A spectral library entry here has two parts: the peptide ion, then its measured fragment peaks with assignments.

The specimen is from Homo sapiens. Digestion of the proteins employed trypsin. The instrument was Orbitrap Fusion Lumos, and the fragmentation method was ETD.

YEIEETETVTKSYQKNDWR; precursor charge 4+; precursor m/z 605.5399
137.362	66	?
140.895	56	?
147.653	60	?
150.649	55	?
151.180	60	?
159.100	335	z1
170.569	52	?
177.979	59	?
178.302	999	?
181.096	61	c1
193.262	65	?
197.171	55	?
201.599	60	?
220.486	61	?
223.529	61	?
231.961	57	?
242.882	66	?
252.345	57	?
261.733	55	?
282.777	67	?
310.140	115	c2
330.394	64	?
339.804	63	?
353.632	66	?
415.706	94	z6^2+
423.224	122	c3
437.848	73	?
460.206	501	z3
497.737	87	?
540.754	237	z8^2+
552.267	137	c4
574.249	318	z4
630.335	74	?
681.309	171	c5
702.344	267	z5
747.358	122	z18^3+
755.381	213	z12^2+
755.882	346	z12^2+ M+1
782.356	202	c6
810.448	81	?
819.902	198	z13^2+
830.404	73	z6
831.411	78	z6+H
859.911	209	c14^2+
870.929	115	?
908.490	109	?
911.399	331	c7
923.739	66	?
923.956	193	c15^2+
924.458	249	c15^2+ M+1
934.948	151	z15^2+
943.460	74	?
980.977	372	c16^2+
999.469	142	z16^2+
1009.489	96	y7
1056.011	182	z17^2+
1064.522	119	?
1081.504	194	z8+H
1121.034	212	?
1131.531	309	c18^2+
1181.062	166	?
1340.657	222	c11
1510.765	95	z12+H
1511.761	100	z12+H M+1
Est. probability: 0.99

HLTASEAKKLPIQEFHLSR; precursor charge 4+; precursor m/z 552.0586
149.412	70	?
155.092	98	c1
159.100	246	z1
178.301	999	?
180.943	60	?
194.763	71	?
216.353	61	?
237.175	63	?
243.009	68	?
246.132	70	z2
251.616	63	?
264.732	74	?
268.177	103	c2
305.304	67	?
338.794	72	?
344.454	64	?
359.215	140	z3
380.751	63	?
397.647	64	?
421.660	63	?
440.261	157	c4
441.324	66	?
457.261	68	?
492.286	106	c9^2+
496.275	113	z4
527.293	288	c5
543.816	61	?
612.336	171	z10^2+
612.838	177	z10^2+ M+1
643.343	118	z5
644.348	131	z5+H
653.895	168	c12^2+
656.896	69	?
676.383	100	z11^2+
740.933	110	?
772.385	342	z6
775.950	121	z13^2+
782.446	134	c14^2+
782.946	146	c14^2+ M+1
811.959	72	?
840.471	337	z14^2+
855.470	98	c8
855.981	260	c15^2+
884.488	185	?
900.443	103	z7
919.505	86	z16^2+
924.509	122	c16^2+
970.527	194	?
981.553	86	?
983.561	176	c9
1024.566	249	c18^2+
1027.078	84	?
1114.046	75	?
1210.403	64	?
1224.671	185	z10+H
1398.911	86	?
1399.180	134	?
1435.853	65	?
1451.294	69	?
1537.084	76	?
1680.943	90	z14+H
1681.946	108	z14+H M+1
1865.223	93	?
1960.069	70	?
Est. probability: 0.99

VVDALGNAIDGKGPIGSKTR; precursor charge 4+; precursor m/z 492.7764
159.100	850	z1
178.300	912	?
178.304	183	?
216.170	179	c2
235.278	92	?
260.147	291	z2
299.066	90	?
331.197	220	c3
388.242	281	z3
400.231	169	z8^2+
416.543	85	?
441.912	95	?
464.277	269	z9^2+
475.274	363	z4
525.749	99	?
528.326	87	?
532.296	200	z5
550.302	242	z11^2+
552.284	129	?
557.260	85	?
572.340	425	c6
585.827	201	c12^2+
637.029	125	?
662.864	174	c14^2+
686.383	283	c7
699.385	487	z14^2+
719.406	179	c15^2+
719.908	290	c15^2+ M+1
727.894	110	z15^2+
728.400	150	z15^2+ M+1
747.917	567	c16^2+
757.419	123	c8
784.434	123	z16^2+
787.370	107	?
791.433	377	c17^2+
799.454	254	z8
819.954	280	z17^2+
833.897	103	?
855.479	352	c18^2+
870.503	604	c9
876.447	98	?
877.472	115	z18^2+
877.968	230	z18^2+ M+1
885.980	116	?
906.004	746	c19^2+
906.504	999	c19^2+ M+1
935.000	105	?
942.239	98	?
955.472	158	?
955.534	194	?
1042.552	267	c11
1076.520	91	?
1100.604	235	z11+H
1171.649	139	?
1350.331	85	?
1398.764	121	z14+H
1437.806	110	c15
1438.807	180	c15 M+1
1494.825	105	c16
1583.867	114	?
1614.550	90	?
1639.912	103	z17+H
1710.950	129	?
1812.004	294	?
Est. probability: 0.99

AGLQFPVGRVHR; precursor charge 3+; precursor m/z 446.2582
120.001	64	?
122.524	74	?
126.675	96	?
132.836	80	?
136.213	88	?
136.740	73	?
141.499	78	?
147.654	142	?
149.313	72	?
149.329	87	?
157.463	82	?
159.100	999	z1
178.303	762	?
180.713	94	?
182.777	99	?
201.824	94	?
204.438	101	?
214.948	90	?
220.785	88	?
221.388	92	?
236.622	105	?
279.731	101	?
296.158	194	z2
303.880	97	?
309.520	99	?
349.404	118	?
395.227	173	z3
417.009	103	?
444.233	145	?
468.007	119	?
516.747	108	?
540.302	148	z9^2+
551.329	190	z4
571.940	122	?
596.845	261	z10^2+
597.346	377	z10^2+ M+1
625.354	136	z11^2+
729.670	120	?
730.419	114	c7
797.202	116	?
892.510	146	?
893.429	150	?
943.547	267	c9
952.547	485	z8+H
1042.615	179	c10
1043.617	187	c10 M+1
1178.557	209	?
1179.673	723	c11
1193.687	375	z10+H
1250.705	240	z11+H
Est. probability: 0.99